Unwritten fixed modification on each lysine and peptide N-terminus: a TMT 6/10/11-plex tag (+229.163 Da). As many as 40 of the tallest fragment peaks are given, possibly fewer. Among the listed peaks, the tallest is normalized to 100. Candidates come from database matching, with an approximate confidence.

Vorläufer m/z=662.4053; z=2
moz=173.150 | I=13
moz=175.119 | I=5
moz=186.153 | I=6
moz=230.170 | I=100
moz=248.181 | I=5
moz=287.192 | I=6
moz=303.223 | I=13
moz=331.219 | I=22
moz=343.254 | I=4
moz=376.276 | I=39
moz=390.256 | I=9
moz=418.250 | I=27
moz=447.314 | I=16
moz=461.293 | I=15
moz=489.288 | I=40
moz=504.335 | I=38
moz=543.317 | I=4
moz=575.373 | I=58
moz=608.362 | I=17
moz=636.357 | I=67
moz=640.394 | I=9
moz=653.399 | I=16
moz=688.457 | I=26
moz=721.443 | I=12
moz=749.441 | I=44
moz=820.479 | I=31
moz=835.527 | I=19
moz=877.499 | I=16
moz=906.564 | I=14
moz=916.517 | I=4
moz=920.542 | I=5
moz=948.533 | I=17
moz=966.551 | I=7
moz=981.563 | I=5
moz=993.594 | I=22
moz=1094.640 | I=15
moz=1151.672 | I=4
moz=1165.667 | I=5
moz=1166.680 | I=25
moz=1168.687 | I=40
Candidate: TSAFIAGAK
P(correct): 99%
Modified residues: only the fixed ones
Chemical formula: C55[13C]8H104N12[15N]2O16
Mass error: -0.3 ppm
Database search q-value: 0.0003
Residues the ladder does not order: none
Peak annotations: 376.276 [y1], 447.314 [y2], 504.335 [y3], 575.373 [y4], 688.457 [y5], 835.527 [y6], 906.564 [y7], 993.594 [y8], 331.219 [b1], 418.250 [b2], 489.288 [b3], 636.357 [b4], 749.441 [b5], 820.479 [b6], 877.499 [b7], 948.533 [b8], 303.223 [a1], 390.256 [a2], 461.293 [a3], 608.362 [a4], 721.443 [a5], 920.542 [a8], 653.399 [prec-H2O(2+)], 230.170 [intact tag]

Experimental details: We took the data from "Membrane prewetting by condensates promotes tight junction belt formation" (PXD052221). Taxonomy: Canis lupus familiaris. Sample details: strain: MDCK-II. The digest was prepared with trypsin. The instrument in this experiment was Orbitrap Fusion Lumos.